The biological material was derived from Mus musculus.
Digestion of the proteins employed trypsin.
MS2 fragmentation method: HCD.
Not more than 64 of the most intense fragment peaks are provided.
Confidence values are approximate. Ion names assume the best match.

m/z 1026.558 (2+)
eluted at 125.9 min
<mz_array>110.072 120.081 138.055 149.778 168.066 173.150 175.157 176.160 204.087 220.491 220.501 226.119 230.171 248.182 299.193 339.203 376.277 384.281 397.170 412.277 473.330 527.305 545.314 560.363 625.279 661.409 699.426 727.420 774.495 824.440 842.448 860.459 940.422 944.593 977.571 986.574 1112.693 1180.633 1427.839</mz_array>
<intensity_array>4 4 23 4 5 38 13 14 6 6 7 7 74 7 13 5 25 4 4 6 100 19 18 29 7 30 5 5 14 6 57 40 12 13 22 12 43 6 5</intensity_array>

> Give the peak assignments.
376.28 y1
473.33 y2
560.36 y3
661.41 y4
774.50 y5
944.59 y7
1112.69 y9
1427.84 y12
397.17 b1
625.28 b3
940.42 b6
412.28 b2-H3PO4
527.31 b3-H3PO4
727.42 b5-H3PO4
842.45 b6-H3PO4
977.57 precursor-H3PO4++
226.12 int(PAG)
339.20 int(PAGL)
230.17 whole tag

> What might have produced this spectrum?
(tmt)-S(ph)LDSLDPAGLLTSPK(tmt)
Probability: 99%

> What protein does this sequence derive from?
Disks large-associated protein 1 (Dlgap1, Q9D415), residues 425 to 439.

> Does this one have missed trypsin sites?
Zero.